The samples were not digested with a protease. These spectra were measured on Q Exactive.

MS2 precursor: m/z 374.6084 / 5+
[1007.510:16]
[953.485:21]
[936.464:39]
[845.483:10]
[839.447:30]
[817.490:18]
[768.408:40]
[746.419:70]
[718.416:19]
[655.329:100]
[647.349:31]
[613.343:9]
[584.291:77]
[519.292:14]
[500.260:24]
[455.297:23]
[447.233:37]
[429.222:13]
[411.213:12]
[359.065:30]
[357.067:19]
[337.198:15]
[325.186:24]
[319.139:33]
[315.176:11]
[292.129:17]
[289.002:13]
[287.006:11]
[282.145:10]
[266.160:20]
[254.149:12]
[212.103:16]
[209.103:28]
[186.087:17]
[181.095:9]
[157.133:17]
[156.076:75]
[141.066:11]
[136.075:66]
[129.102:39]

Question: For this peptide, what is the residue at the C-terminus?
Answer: Histidine [H].

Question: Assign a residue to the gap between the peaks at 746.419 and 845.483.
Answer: Delta = 99.064; match: valine (V) (residue mass 99.068).

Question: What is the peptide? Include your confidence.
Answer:
1. YQKVVAGVANALAHKYH: firm, 99%

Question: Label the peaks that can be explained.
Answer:
156.076 → y(1)
319.139 → y(2)
447.233 → y(3)
584.291 → y(4)
655.329 → y(5)
768.408 → y(6)
839.447 → y(7)
953.485 → y(8)
292.129 → b(2)
519.292 → b(4)
746.419 → b(7)
845.483 → b(8)
429.222 → y(3)-H2O
936.464 → y(8)-NH3
1007.510 → y(9)-NH3
817.490 → a(8)
186.087 → AN internal
209.103 → AH internal
266.160 → HK internal
337.198 → AHK internal
455.297 → QKVV internal
500.260 → AHKY internal
136.075 → immonium Y

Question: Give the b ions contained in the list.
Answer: b2, b4, b7 and b8.